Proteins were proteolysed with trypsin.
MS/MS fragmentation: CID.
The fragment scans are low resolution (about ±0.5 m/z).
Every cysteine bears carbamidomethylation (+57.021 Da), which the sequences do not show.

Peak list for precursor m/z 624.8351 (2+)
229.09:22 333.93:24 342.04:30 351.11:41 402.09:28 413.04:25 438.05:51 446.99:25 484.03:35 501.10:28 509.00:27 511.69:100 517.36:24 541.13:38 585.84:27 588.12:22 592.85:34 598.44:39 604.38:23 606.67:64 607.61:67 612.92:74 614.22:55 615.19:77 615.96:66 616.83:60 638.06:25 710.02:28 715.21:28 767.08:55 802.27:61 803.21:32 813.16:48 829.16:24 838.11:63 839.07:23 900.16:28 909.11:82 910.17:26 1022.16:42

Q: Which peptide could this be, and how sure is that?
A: M[Oxidation]EGLSTLVNLR (98%)

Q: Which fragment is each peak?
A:
333.93,b3
402.09,y3
446.99,b4
501.10,y4
614.22,y5
715.21,y6
802.27,y7
803.21,y7 13C
829.16,b8-H2O